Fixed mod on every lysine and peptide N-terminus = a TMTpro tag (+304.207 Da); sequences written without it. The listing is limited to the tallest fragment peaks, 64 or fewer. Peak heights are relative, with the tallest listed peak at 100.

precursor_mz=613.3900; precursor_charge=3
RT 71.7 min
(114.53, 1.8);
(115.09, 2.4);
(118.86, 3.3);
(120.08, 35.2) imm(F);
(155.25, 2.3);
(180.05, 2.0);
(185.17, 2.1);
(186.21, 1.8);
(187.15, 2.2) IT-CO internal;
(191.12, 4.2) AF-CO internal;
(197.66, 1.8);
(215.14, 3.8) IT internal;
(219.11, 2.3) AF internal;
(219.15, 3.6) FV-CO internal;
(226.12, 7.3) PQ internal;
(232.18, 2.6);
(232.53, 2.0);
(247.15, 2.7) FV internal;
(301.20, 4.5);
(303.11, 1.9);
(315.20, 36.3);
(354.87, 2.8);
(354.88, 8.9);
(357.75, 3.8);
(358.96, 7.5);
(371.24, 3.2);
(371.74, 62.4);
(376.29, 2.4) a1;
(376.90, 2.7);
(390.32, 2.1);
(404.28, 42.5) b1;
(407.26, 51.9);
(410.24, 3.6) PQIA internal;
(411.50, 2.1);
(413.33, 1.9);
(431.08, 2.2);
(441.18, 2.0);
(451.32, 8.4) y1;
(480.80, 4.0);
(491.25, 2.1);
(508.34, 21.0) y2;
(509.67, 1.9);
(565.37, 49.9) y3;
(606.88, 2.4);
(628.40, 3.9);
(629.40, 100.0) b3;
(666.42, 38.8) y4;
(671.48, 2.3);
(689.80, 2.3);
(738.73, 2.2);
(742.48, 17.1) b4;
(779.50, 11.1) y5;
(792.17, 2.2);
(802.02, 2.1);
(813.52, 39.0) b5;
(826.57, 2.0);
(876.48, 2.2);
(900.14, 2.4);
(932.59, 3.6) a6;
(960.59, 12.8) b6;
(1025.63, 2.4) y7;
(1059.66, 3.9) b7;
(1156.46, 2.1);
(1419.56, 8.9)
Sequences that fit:
1) VPQIAFVITGGK | very high, 99%
Intensity explained: 62%
Bonds covered: 10 of 11
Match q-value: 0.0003
Protein: Collagen alpha-3(VI) chain (Col6a3, E9PWQ3)
Position in protein: 1740-1751
Species: Mus musculus

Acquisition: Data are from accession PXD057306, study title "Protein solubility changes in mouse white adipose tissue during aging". The material is from Mus musculus. Experimental condition: run type: fraction series; material: white adipose tissue; fraction: basic pH reverse phase fraction 19. Proteins were proteolysed with trypsin. Mass spectrometer: Q Exactive HF. Fragmentation method: HCD.